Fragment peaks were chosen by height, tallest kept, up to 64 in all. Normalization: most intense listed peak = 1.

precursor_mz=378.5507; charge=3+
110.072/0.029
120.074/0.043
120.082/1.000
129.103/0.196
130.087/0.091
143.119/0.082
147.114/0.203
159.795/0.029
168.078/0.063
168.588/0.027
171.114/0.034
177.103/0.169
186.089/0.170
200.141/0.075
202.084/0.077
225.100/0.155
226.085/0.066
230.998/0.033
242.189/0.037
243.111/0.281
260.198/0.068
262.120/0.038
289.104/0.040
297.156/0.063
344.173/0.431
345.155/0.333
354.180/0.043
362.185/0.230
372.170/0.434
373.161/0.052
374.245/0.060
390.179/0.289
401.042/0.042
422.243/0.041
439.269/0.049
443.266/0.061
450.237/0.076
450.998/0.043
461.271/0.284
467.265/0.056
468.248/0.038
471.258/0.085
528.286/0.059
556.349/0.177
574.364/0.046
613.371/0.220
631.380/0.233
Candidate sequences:
- QGGFLGLSNIK (99%)
Mods: none
Molecular formula: C51H84N14O15
Calculated monoisotopic mass: 1132.6241 Da
Backbone bonds with an ion: 9 of 10
Organism: Homo sapiens
Precursor neutral mass: 1132.630 Da
Stretches of unproven order: Q1-G2
Fragment matches:
- 120.082: Imm-F
- 129.103: y1-H2O+
- 130.087: y1-NH3+
- 143.119: int(LG-CO)
- 147.114: y1+
- 168.078: b2-H2O+
- 171.114: int(LG)
- 186.089: b2+
- 202.084: int(SN)
- 225.100: b3-H2O+
- 226.085: b3-NH3+
- 242.189: y2-H2O+
- 243.111: b3+
- 260.198: y2+
- 262.120: int(GGF)
- 362.185: a4+
- 372.170: b4-H2O+
- 374.245: y3+
- 390.179: b4+
- 443.266: y4-H2O+
- 461.271: y4+
- 556.349: y5-H2O+
- 574.364: y5+
- 613.371: y6-H2O+
- 631.380: y6+

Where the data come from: Taxon: Homo sapiens. The sample was digested using trypsin. Peptides were fragmented with HCD.